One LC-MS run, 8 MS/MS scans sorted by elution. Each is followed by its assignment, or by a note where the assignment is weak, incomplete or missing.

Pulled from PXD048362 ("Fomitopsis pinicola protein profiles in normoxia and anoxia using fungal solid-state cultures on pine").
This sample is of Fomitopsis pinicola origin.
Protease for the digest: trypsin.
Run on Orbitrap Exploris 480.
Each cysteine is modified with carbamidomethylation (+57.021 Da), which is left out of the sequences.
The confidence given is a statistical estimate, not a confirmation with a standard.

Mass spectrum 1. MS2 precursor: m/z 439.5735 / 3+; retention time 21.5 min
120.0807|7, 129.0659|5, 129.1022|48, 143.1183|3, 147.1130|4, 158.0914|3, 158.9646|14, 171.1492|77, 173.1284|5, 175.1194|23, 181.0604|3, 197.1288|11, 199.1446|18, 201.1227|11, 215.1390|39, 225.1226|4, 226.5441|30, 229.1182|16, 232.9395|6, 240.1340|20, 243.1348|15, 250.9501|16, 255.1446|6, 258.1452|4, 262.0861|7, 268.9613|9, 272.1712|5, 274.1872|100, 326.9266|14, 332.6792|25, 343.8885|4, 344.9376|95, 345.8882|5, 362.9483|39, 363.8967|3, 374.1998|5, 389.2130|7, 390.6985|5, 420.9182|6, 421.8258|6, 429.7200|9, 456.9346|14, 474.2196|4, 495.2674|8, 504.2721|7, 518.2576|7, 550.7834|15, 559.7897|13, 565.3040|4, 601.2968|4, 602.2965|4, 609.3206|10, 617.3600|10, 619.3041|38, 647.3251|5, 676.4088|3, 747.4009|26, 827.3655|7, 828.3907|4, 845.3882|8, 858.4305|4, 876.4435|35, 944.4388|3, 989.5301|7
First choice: VVEIEKTEDVR, confident, 99%
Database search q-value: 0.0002
Fragment assignments: 274.1872 (y2), 171.1492 (a2), 215.1390 (int. EI-CO), 619.3041 (y5), 876.4435 (y7), 747.4009 (y6), 175.1194 (y1), 240.1340 (int. EK-H2O), 199.1446 (b2), 229.1182 (int. VE), 243.1348 (int. EI), 550.7834 (y9-H2O++), 559.7897 (y9++), 201.1227 (int. VE-CO), 609.3206 (y10++), 429.7200 (y7-H2O++), 495.2674 (y8++), 389.2130 (y3), 518.2576 (y4), 989.5301 (y8), 374.1998 (y6++), 225.1226 (int. EI-H2O), 258.1452 (int. EK), 858.4305 (y7-H2O), 474.2196 (int. KTED), 601.2968 (y5-H2O), 158.0914 (y1-NH3)

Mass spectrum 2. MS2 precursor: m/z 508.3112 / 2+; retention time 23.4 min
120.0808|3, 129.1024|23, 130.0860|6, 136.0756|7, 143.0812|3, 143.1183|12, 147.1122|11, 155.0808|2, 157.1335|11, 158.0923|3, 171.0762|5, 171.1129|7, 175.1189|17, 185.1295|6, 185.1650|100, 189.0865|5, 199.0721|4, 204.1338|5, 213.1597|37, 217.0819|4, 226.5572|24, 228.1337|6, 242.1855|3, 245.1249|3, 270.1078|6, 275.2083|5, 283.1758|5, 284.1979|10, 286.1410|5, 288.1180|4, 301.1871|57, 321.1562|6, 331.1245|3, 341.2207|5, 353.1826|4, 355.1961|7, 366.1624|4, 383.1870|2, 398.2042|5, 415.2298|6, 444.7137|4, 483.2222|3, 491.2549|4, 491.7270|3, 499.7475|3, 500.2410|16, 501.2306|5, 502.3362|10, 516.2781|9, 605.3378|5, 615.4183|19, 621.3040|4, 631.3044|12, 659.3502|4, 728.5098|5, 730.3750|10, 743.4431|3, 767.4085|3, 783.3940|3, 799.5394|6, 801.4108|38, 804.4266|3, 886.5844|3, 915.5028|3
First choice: ESAIINLKK, probable, 90%
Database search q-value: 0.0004
Fragment assignments: 129.1024 (y1-H2O), 615.4183 (y5), 147.1122 (y1), 502.3362 (y4), 130.0860 (y1-NH3), 799.5394 (y7), 270.1078 (b3-H2O), 728.5098 (y6), 189.0865 (a2), 275.2083 (y2), 199.0721 (b2-H2O), 217.0819 (b2), 288.1180 (b3), 886.5844 (y8), 383.1870 (b4-H2O)
Another precursor seems to contribute: VIAVDTNPGK, 2+, precursor 507.28. Ions: 204.1338 (y2), 213.1597 (b2), 284.1979 (b3), 301.1871 (y3), 415.2298 (y4), 516.2781 (y5), 631.3044 (y6), 730.3750 (y7), 801.4108 (y8)

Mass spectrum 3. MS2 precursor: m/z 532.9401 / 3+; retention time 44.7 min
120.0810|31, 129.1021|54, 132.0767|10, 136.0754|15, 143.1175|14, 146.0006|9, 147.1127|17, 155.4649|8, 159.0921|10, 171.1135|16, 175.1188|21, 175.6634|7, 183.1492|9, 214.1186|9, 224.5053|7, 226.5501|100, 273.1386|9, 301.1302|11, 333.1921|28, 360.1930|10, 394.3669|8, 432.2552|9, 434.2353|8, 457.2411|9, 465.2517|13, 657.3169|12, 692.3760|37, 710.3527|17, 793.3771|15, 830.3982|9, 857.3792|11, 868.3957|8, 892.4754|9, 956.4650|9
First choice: LGLNDKVM(+15.99)FETTGR, confident, 99%
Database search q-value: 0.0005
Fragment assignments: 120.0810 (immonium F), 333.1921 (y3), 175.1188 (y1), 710.3527 (y6), 171.1135 (b2), 143.1175 (a2), 657.3169 (y11++), 857.3792 (y7), 956.4650 (y8), 273.1386 (y5-H2O++), 457.2411 (int. NDKV), 434.2353 (y4)

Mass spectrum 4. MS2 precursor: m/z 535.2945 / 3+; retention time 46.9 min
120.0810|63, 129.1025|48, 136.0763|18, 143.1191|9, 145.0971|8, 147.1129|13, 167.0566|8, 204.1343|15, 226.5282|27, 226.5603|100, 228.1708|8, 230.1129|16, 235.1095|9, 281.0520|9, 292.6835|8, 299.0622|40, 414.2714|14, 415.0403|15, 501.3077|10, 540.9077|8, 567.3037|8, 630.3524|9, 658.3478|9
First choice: TQAAVKEFVESPLGK, confident, 99%
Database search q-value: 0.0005
Fragment assignments: 120.0810 (immonium F), 129.1025 (y1-H2O), 230.1129 (b2), 204.1343 (y2), 414.2714 (y4), 147.1129 (y1), 501.3077 (y5), 630.3524 (y6), 567.3037 (y10++)

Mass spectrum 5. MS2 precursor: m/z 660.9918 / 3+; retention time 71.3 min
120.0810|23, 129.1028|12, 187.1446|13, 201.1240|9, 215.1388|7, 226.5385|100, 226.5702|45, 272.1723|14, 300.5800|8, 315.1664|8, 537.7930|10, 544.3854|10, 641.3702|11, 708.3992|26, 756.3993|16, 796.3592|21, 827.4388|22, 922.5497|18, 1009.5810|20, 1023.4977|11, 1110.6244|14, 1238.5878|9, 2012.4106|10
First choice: HPADDIFINMADIQQPR, probable, 90%
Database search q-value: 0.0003
Fragment assignments: 120.0810 (immonium F), 827.4388 (y7), 796.3592 (b7), 756.3993 (y6), 272.1723 (y2), 641.3702 (y5), 1023.4977 (b9)

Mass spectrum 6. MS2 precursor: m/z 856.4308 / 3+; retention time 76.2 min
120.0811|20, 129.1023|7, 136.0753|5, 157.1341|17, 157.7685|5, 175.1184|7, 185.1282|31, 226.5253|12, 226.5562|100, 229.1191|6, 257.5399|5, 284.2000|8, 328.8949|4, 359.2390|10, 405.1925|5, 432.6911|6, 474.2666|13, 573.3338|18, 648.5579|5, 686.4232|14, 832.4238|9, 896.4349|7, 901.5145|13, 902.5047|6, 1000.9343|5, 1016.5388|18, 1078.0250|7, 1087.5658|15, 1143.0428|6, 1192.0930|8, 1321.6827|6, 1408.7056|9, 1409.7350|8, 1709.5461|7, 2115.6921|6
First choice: ALVENGGDKFQSSFADSQLVDALR, confident, 99%
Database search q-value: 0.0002
Fragment assignments: 185.1282 (b2), 120.0811 (immonium F), 573.3338 (y5), 1016.5388 (y9), 157.1341 (a2), 1087.5658 (y10), 686.4232 (y6), 901.5145 (y8), 474.2666 (y4), 359.2390 (y3), 1408.7056 (y13), 284.2000 (b3), 1192.0930 (y22++), 175.1184 (y1), 1078.0250 (y20++), 1321.6827 (y12), 229.1191 (int. VE)

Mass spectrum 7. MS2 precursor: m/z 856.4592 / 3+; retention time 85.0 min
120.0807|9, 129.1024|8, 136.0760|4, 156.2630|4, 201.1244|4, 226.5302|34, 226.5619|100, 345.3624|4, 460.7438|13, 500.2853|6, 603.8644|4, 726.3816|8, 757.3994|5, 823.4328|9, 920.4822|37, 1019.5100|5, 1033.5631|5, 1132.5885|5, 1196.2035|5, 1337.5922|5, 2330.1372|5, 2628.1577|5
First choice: LKVTSDLDFLTDSVLPPPEPQQK, possible, 60%
Fragment assignments: 920.4822 (y8), 460.7438 (y8++), 823.4328 (y7), 120.0807 (immonium F), 726.3816 (y6), 129.1024 (y1-H2O), 500.2853 (y4), 1033.5631 (y9)

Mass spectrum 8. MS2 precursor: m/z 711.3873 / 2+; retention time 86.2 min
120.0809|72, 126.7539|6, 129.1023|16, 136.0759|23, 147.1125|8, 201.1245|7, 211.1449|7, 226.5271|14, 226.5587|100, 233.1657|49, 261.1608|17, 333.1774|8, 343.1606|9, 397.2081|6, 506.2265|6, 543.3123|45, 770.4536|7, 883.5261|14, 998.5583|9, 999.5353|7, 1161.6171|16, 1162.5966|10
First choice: FIYDLNIPIADK, possible, 50% or FLYDLNIPIADK, possible, 50%
Mass alone cannot separate the I and L versions.
Fragment assignments, assuming the first: 120.0809 (immonium F), 233.1657 (a2), 543.3123 (y5), 136.0759 (immonium Y), 261.1608 (b2), 1161.6171 (y10), 129.1023 (y1-H2O), 883.5261 (y8), 998.5583 (y9), 343.1606 (int. DLN), 147.1125 (y1), 333.1774 (y3), 211.1449 (int. IP), 770.4536 (y7), 397.2081 (int. PIAD), 506.2265 (int. YDLN)